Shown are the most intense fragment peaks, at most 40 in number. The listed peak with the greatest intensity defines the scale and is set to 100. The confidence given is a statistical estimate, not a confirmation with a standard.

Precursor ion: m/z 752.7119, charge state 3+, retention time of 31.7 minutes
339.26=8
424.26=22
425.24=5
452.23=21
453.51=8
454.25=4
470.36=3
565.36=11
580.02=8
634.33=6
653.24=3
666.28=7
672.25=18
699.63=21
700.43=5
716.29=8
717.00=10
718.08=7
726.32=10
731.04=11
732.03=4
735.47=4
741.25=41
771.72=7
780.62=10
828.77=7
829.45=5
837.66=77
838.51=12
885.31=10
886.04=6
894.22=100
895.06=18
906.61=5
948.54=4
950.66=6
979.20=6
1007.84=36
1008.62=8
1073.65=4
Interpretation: ELGGILNQC(+57.02)IHN(+0.98)GFGLHTFK (prob. 90%)
Precursor mass error: -0.8 ppm
Intensity explained: 57%
Backbone bonds with an ion: 9 of 19
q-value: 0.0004
Measured neutral mass: 2255.114 Da
Fragment ions:
m/z 339.26: b4-18
m/z 452.23: b5-18
m/z 470.36: b5
m/z 565.36: b6-18
m/z 580.02: y10^2
m/z 653.24: y17^3
m/z 672.25: y18^3
m/z 716.29: y12^2
m/z 780.62: y13^2
m/z 837.66: y14^2
m/z 894.22: y15^2
m/z 906.61: y8
m/z 950.66: y16^2
m/z 979.20: y17^2
m/z 1007.84: y18^2

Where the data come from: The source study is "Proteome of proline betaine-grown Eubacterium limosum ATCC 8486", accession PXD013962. Sample species: Eubacterium limosum. The sample: strain: ATCC 8486; material: cells; medium: defined medium with 50 mM proline betaine; treatment: growth substrate proline betaine. The digesting enzyme was trypsin. Tandem mass spectra were obtained on Orbitrap Fusion. Fragment masses are of low resolution, good to about 0.5 m/z.